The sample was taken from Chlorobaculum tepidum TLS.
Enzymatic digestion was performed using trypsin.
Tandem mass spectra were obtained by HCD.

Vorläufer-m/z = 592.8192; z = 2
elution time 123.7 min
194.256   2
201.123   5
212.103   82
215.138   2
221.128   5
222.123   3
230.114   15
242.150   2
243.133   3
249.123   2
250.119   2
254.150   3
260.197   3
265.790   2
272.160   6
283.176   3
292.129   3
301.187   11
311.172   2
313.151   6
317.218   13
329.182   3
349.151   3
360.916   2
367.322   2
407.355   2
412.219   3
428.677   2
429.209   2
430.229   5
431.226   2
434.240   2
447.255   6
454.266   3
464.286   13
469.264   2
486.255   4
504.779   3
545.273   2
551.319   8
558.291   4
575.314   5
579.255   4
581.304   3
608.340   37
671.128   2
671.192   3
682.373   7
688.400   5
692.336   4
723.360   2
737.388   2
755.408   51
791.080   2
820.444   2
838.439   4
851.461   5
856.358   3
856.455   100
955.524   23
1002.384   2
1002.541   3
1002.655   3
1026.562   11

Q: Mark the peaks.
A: 260.20 (y2 +LK) | 317.22 (y3 +G) | 464.29 (y4 +F) | 551.32 (y5 +S) | 608.34 (y6 +G) | 755.41 (y7 +F) | 856.46 (y8 +T) | 955.52 (y9 +V) | 1026.56 (y10 +A) | 230.11 (b3 +GTA) | 329.18 (b4 +V) | 430.23 (b5 +T) | 838.44 (y8-H2O) | 469.26 (y9-H2O(2+)) | 504.78 (y10-H2O(2+)) | 212.10 (b3-H2O) | 311.17 (b4-H2O) | 412.22 (b5-H2O) | 301.19 (a4) | 201.12 (internal VT) | 221.13 (internal TF-CO) | 249.12 (internal TF) | 254.15 (internal TAV-H2O) | 272.16 (internal TAV) | 292.13 (internal FGS) | 349.15 (internal GSFG)

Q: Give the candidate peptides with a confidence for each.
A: GTAVTFGSFGLK [0.99]
Apparently also in the isolation window: LDKEPVIEYLQSNVK (3+), giving 447.26 (y4) | 486.26 (b4) | 575.31 (y5) | 682.37 (b6) | 688.40 (y6) | 851.46 (y7)